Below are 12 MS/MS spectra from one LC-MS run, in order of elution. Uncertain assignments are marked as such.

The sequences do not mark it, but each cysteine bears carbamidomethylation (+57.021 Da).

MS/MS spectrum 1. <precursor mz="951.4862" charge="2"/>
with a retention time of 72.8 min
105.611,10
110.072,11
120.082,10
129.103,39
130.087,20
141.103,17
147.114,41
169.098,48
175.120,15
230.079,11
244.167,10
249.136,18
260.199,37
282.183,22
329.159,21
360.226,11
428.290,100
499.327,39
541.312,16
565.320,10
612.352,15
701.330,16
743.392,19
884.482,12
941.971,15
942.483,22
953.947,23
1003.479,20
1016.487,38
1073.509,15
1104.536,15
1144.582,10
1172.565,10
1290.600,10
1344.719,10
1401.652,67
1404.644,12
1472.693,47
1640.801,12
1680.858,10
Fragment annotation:
147.114  y1
260.199  y2
428.290  y4
499.327  y5
884.482  y9
329.159  b3
541.312  b5
612.352  b6
743.392  b7
1016.487  b10
1073.509  b11
1401.652  b14
701.330  b14^2
1472.693  b15
129.103  y1-H2O
130.087  y1-NH3
941.971  prec-NH3^2
141.103  int. AP-CO
169.098  int. AP
230.079  int. ND
282.183  int. PAL
Putative IDs: {"RGDIVAMTGDGVNDAPALK via the M+2 peak": "99%"}
Explained intensity: 72%
Species: Candida albicans

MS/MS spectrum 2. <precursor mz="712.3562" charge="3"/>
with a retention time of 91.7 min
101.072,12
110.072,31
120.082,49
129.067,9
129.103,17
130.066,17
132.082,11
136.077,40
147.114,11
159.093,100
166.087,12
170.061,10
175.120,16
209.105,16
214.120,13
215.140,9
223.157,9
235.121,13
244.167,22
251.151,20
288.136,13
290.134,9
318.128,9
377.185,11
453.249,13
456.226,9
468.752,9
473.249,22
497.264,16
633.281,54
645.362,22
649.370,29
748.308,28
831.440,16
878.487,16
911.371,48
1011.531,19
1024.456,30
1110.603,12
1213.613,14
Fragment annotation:
175.120  y1
473.249  y4
633.281  y5
748.308  y6
911.371  y7
1024.456  y8
251.151  b2
453.249  b4
649.370  b6
1011.531  b10
1110.603  b11
456.226  y4-NH3
468.752  b9-H2O^2
497.264  b10-H2O^2
223.157  a2
215.140  int. LT
110.072  immonium H
120.082  immonium F
136.077  immonium Y
Putative IDs: {"HLTTPVFGTGVIYDCPNSR via the M+1 peak": "99%"}
Explained intensity: 55%
Species: Candida albicans

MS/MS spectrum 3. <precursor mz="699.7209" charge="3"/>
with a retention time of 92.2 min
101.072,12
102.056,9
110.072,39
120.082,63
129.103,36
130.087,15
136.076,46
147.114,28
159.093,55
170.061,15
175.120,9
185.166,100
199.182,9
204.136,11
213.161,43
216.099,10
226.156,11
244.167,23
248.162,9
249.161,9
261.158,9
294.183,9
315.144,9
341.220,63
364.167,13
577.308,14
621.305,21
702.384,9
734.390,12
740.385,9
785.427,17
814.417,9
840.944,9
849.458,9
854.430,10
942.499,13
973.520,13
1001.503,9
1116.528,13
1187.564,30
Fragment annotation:
147.114  y1
973.520  y9
785.427  y15^2
849.458  y16^2
942.499  y17^2
213.161  b2
129.103  y1-H2O
130.087  y1-NH3
840.944  y16-NH3^2
185.166  a2
101.072  immonium Q
Putative IDs: {"LVWQSQVGPKPWLGGQTSK via the M+1 peak": "90%"}
Explained intensity: 35%
Species: Candida albicans

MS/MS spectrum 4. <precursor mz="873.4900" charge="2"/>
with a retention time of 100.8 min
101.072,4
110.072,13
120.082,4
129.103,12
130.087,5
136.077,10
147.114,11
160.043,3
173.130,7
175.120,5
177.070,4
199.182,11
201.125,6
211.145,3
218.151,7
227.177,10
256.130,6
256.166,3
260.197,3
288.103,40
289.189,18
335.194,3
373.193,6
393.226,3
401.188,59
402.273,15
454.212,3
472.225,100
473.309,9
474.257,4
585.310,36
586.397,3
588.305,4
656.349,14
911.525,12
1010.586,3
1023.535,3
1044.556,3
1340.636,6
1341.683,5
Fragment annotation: no ion series assigned
Putative IDs: no peptide assigned

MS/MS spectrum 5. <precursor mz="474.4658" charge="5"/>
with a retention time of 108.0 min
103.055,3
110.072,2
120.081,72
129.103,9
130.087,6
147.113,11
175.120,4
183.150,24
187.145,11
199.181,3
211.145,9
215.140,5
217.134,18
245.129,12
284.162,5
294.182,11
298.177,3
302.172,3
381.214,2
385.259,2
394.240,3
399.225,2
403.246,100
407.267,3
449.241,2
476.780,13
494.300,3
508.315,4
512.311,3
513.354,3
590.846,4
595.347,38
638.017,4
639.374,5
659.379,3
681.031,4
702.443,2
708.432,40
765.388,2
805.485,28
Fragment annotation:
175.120  y1
385.259  y3
513.354  y4
590.846  y10^2
639.374  y11^2
681.031  y18^3
215.140  b2
187.145  a2
Putative IDs: {"TLLEAIDAIEPPTRPTDKPLR, carrying a sodium ion in place of a proton (+21.982 Da) at an undetermined site": "40%"}

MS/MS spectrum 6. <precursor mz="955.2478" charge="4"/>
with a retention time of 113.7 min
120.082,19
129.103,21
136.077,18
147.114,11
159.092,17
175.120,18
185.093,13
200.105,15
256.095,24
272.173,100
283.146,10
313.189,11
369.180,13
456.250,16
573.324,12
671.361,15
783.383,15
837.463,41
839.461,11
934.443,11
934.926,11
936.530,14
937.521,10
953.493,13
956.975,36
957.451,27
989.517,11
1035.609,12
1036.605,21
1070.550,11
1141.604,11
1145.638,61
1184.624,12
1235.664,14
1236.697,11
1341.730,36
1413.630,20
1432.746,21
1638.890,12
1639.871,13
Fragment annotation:
175.120  y1
1145.638  y10
573.324  y10^2
185.093  b2
120.082  immonium F
136.077  immonium Y
Putative IDs: {"SPISSAAATTTTASTTSTTTTASLNFAKPPSYTLAQLR via the M+1 peak": "50%", "SPISSAAATTTTASTTSTTTTASLN[+0.9840]FAKPPSYTLAQLR": "10%"}

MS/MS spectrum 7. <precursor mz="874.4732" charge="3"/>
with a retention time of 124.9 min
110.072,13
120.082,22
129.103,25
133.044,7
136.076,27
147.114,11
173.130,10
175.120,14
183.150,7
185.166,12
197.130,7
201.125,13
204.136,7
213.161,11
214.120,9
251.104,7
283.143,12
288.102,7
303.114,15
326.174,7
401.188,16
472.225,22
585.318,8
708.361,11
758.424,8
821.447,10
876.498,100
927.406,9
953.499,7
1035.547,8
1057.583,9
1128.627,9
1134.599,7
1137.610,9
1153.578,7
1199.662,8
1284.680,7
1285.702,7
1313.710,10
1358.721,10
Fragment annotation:
147.114  y1
204.136  y2
1358.721  y15
213.161  b2
1134.599  b10
129.103  y1-H2O
185.166  a2
110.072  immonium H
Putative IDs: {"VILDHVDGWVKPGQITALMGASGAGK via the M+1 peak": "60%"}

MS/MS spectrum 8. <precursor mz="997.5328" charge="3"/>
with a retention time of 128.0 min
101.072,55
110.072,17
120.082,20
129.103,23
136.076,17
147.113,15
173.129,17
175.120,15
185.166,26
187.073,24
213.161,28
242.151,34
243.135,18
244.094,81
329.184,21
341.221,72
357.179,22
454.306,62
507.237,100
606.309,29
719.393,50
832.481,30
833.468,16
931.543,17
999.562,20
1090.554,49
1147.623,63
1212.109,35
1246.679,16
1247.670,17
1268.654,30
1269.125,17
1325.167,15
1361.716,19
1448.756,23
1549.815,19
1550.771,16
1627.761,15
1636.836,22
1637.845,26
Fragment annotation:
147.113  y1
1627.761  y14
1090.554  y20^2
1212.109  y22^2
1268.654  y23^2
1325.167  y24^2
213.161  b2
341.221  b3
454.306  b4
129.103  y1-H2O
185.166  a2
329.184  int. LSQ
357.179  int. INE
101.072  immonium Q
110.072  immonium H
Putative IDs: {"VLQLINEPSAALLAHLSNDEDRLSQDK via the M+1 peak": "90%"}
Explained intensity: 40%
Species: Candida albicans

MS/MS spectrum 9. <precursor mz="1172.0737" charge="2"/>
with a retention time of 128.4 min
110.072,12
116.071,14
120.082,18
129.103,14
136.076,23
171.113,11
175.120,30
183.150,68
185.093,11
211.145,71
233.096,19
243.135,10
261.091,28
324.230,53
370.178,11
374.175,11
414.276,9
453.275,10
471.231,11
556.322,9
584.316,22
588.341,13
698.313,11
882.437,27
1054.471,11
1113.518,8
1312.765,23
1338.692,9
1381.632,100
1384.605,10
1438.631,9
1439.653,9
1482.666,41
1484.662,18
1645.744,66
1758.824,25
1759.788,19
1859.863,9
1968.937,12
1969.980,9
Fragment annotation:
175.120  y1
698.313  y6
882.437  y8
1054.471  y10
1381.632  y13
1482.666  y14
1645.744  y15
1758.824  y16
1968.937  y18
261.091  b2
374.175  b3
471.231  b4
584.316  b5
233.096  a2
556.322  a5
183.150  int. LP-CO
211.145  int. LP
324.230  int. LPI
588.341  int. PIIYT
136.076  immonium Y
Putative IDs: {"EMLPIIYTPTEGDAIASYSDR via the M+1 peak": "98%"}
Explained intensity: 73%
Species: Candida albicans

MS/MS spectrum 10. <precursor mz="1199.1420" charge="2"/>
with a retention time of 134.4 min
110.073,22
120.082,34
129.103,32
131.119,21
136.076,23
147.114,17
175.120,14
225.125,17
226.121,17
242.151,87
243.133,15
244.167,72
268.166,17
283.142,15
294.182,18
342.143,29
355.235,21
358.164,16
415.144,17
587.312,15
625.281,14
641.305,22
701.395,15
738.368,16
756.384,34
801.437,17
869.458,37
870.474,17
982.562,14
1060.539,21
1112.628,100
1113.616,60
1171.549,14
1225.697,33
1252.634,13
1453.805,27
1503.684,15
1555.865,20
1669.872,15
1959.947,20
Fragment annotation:
147.114  y1
244.167  y2
587.312  y5
801.437  y7
1112.628  y10
1225.697  y11
1453.805  y13
242.151  b2
355.235  b3
129.103  y1-H2O
225.125  b2-NH3
358.164  int. LED
Putative IDs: {"LQLEDQNTEVLPTLTIDDIPK via the M+2 peak": "70%", "LQLEDQN[+0.9840]TEVLPTLTIDDIPK via the M+1 peak": "15%"}
Species: Candida albicans

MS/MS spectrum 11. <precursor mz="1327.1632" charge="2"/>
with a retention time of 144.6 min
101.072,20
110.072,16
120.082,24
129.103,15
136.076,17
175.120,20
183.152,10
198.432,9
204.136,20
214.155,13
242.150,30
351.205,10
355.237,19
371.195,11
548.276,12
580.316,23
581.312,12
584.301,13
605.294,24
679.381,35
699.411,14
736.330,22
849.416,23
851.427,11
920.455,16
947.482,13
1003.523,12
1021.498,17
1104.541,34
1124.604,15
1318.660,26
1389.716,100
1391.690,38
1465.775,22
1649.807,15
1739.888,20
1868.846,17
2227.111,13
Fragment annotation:
204.136  y2
548.276  y6
605.294  y7
736.330  y8
849.416  y9
920.455  y10
1021.498  y11
1389.716  y15
242.150  b2
355.237  b3
1003.523  b9
129.103  y1-H2O
580.316  b5-NH3
679.381  b6-NH3
101.072  a1
214.155  a2
136.076  immonium Y
Putative IDs: {"QLLQNVSGYCVPGTLTALMGESGAGK via the M+2 peak": "45%", "QLLQN[+0.9840]VSGYCVPGTLTALMGESGAGK via the M+1 peak": "35%", "QLLQ[+0.9840]NVSGYCVPGTLTALMGESGAGK via the M+1 peak": "5%"}
Species: Candida albicans

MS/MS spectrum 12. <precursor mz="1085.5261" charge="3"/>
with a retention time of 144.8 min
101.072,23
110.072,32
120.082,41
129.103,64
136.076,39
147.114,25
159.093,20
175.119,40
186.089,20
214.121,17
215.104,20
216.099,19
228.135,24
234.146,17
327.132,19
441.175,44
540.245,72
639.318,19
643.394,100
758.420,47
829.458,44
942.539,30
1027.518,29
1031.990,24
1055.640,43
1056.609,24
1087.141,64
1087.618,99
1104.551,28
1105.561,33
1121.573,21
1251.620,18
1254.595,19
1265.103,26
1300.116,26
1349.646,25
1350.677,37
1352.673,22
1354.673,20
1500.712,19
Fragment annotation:
175.119  y1
643.394  y6
758.420  y7
829.458  y8
942.539  y9
1055.640  y10
1027.518  y19^2
1300.116  y23^2
1349.646  y24^2
216.099  b2
327.132  b4-NH3
441.175  b5-NH3
540.245  b6-NH3
639.318  b7-NH3
101.072  a1
186.089  int. AN
214.121  int. NV
228.135  int. LN
110.072  immonium H
120.082  immonium F
159.093  immonium W
Putative IDs: {"QSGANVVACQWGFDDEANHLLLAN[+0.9840]GLNAIR": "90%"}
Mass error: -0.3 ppm
Explained intensity: 54%
Species: Candida albicans

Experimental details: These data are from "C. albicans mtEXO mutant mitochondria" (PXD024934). Derived from Candida albicans. Recorded for this sample: material: isolated mitochondria; extract: FASP trypsin digest. Enzymatic digestion was performed using trypsin. The fragmentation method was HCD, and the measurements were made on LTQ Orbitrap Elite.